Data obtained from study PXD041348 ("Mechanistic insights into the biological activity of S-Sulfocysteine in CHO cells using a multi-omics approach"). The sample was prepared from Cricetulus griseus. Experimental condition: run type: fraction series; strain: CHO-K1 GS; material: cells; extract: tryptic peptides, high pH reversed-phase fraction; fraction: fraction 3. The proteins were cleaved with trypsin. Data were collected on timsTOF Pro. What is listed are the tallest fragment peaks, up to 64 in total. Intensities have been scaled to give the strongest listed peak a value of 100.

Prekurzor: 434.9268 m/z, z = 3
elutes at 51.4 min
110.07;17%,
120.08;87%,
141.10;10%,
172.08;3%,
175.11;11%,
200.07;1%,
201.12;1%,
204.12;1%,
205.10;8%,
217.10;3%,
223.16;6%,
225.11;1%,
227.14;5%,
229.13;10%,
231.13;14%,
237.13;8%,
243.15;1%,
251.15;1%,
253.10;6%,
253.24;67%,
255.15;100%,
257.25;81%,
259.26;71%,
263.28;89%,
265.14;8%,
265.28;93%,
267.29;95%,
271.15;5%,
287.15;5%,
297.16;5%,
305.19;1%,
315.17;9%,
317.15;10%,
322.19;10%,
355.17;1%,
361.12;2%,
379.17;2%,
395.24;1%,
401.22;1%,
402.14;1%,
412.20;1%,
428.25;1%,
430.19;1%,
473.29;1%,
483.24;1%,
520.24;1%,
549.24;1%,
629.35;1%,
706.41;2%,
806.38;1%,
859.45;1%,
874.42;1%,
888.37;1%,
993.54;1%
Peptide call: [TMTpro]-FGGGQTK[TMTpro], 0.60 or something else, 0.40
Labelled peaks: 120.08: immonium F